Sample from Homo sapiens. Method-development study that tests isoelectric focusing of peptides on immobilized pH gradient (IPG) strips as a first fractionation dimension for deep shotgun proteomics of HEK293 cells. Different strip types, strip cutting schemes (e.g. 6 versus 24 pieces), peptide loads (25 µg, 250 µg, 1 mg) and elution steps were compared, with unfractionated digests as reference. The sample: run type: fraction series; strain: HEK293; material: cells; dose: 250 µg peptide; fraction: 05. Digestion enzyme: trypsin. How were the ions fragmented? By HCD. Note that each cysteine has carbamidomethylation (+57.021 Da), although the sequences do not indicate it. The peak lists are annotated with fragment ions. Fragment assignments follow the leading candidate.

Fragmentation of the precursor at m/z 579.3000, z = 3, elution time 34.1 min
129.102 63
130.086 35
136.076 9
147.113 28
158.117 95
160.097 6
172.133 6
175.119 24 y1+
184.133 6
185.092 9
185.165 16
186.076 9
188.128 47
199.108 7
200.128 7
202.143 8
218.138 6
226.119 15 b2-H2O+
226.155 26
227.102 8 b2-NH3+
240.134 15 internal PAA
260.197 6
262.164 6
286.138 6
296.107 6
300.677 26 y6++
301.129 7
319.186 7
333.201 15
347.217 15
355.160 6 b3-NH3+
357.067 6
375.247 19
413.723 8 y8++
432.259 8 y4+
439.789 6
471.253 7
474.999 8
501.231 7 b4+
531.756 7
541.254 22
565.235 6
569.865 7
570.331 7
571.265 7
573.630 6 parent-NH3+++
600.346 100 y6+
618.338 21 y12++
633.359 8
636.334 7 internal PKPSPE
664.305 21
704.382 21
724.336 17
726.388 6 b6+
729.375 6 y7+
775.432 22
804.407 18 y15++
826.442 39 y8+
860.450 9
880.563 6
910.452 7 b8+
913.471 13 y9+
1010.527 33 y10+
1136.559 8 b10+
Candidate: KDQEPKPSPEPAAVSR [almost certain]
Calculated monoisotopic mass: 1734.8901 Da; Matched intensity: 37%; Bonds covered: 9 of 15; Protein match: Zinc finger protein 703 (ZNF703, Q9H7S9); Protein positions: 245-260; Protein's organism: Homo sapiens